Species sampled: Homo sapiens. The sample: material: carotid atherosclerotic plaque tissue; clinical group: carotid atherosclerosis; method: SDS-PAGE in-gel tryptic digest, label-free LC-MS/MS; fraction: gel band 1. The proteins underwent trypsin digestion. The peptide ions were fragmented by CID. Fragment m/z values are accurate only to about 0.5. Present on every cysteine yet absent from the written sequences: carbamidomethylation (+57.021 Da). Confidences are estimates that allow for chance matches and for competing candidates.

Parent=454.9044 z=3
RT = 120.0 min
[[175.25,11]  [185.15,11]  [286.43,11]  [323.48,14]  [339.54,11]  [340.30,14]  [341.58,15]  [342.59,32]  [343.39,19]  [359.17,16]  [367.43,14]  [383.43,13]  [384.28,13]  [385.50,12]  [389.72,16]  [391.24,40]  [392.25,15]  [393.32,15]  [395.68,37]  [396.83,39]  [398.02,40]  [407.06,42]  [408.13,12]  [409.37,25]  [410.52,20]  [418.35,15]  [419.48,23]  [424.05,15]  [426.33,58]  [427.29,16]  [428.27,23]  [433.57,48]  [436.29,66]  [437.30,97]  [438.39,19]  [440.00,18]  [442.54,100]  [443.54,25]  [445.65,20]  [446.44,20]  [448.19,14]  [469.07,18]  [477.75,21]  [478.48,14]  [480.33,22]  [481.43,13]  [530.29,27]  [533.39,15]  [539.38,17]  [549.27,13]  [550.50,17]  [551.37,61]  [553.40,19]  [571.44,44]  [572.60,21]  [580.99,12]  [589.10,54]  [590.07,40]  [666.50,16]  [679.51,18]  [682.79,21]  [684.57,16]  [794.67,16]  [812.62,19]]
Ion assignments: 442.54 b7(2+) or b3 | 551.37 y4 | 433.57 b7-H2O(2+) | 571.44 b4 | 407.06 b6(2+) | 398.02 b6-H2O(2+) | 396.83 y6(2+) | 342.59 b5(2+) | 480.33 y3 | 572.60 b4 M+1 | 553.40 b4-H2O | 812.62 b6 | 679.51 y5 | 539.38 y8(2+) | 684.57 b5 | 533.39 y4-H2O | 340.30 y5(2+) | 286.43 b4(2+) or b2
Sequence: ERREIQAWM(ox)K
Conf.: fair
Not ruled out: none
Measured neutral mass: 1361.691 Da